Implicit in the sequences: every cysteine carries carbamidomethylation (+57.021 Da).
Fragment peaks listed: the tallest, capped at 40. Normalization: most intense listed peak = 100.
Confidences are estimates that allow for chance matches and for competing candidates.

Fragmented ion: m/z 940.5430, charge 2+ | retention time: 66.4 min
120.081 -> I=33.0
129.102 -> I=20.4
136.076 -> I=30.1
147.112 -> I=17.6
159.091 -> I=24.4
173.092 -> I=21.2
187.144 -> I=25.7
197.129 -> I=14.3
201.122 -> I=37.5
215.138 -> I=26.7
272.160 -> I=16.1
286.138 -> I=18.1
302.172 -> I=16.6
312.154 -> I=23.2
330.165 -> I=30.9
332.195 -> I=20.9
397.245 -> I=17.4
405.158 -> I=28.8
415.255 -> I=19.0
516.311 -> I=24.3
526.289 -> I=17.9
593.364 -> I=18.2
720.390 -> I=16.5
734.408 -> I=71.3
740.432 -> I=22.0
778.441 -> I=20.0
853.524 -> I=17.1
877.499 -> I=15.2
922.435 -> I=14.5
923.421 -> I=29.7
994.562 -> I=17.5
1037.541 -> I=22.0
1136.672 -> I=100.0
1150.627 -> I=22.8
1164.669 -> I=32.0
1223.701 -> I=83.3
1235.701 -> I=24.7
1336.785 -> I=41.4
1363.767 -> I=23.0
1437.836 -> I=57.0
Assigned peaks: 120.081 (imm(F)), 129.102 (y1-18), 136.076 (imm(Y)), 147.112 (y1), 187.144 (a2), 197.129 (b2-18), 201.122 (int LS), 215.138 (b2), 302.172 (a3), 312.154 (b3-18), 330.165 (b3), 397.245 (int PSVI), 415.255 (int LTLS), 526.289 (b5-18), 593.364 (y5), 740.432 (y6), 853.524 (y7), 1136.672 (y10), 1223.701 (y11), 1336.785 (y12), 1437.836 (y13)
Sequences that fit: {"ITN[+0.9840]LTLSPSVIFGYLLK": 0.99}
Modifications: deamidation on N3
Molecular formula: C90H146N18O25
Precursor mass error: +0.4 ppm
Explained intensity: 59%
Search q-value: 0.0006
Precursor neutral mass: 1879.071 Da
Stretches of unproven order: I1-T2, P8-V10, G13-L16

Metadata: This one is from Arabidopsis thaliana. Conditions of this sample: strain: Col-0; genotype: wild type; material: thylakoid stroma lamellae fraction. The proteins were cleaved with trypsin. Which instrument and fragmentation? Q Exactive and HCD.